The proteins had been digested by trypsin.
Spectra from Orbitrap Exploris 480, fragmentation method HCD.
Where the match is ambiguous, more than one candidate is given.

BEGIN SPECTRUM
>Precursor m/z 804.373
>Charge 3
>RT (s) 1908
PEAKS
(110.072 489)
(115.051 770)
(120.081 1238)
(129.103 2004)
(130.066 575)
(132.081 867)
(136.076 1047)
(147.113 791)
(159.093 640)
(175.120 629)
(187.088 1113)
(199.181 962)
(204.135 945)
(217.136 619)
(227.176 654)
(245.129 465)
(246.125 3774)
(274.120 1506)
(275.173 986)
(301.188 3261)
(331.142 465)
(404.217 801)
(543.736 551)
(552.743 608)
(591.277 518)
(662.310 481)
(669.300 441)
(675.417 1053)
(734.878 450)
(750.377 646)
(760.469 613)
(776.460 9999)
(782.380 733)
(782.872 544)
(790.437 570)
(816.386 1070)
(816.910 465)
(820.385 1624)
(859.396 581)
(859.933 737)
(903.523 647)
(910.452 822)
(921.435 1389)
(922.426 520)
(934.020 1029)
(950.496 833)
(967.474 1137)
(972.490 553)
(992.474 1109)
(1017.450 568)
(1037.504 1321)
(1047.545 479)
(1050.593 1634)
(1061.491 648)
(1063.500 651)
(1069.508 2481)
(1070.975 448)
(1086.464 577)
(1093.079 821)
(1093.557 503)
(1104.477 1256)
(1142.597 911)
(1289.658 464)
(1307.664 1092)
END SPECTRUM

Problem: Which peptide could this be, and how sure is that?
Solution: SWGM[Oxidation]NTSYGFGEKFTNAIEAGK
Chance of being right: 0.99
Other contenders: none found

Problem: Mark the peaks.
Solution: 147.113 [y1 +K]; 204.135 [y2 +G]; 275.173 [y3 +A]; 404.217 [y4 +E]; 950.496 [y9]; 734.878 [y14^2]; 859.933 [y16^2 +SY]; 910.452 [y17^2 +T]; 967.474 [y18^2 +N]; 1069.508 [y20^2 +GM[Oxidation]]; 274.120 [b2 +SW]; 331.142 [b3 +G]; 129.103 [y1-H2O]; 1037.504 [y20-CH4SO^2]; 246.125 [a2]; 120.081 [immonium F]; 136.076 [immonium Y]; 159.093 [immonium W]
Another precursor seems to contribute: RYDSFFSNSPFAATGTATEGER (3+, m/z 804.37): 175.120 [y1]; 591.277 [y5]; 662.310 [y6]; 669.300 [b5]; 820.385 [y8]; 921.435 [y9]; 992.474 [y10]; 1017.450 [b8]; 1063.500 [y11]; 1104.477 [b9]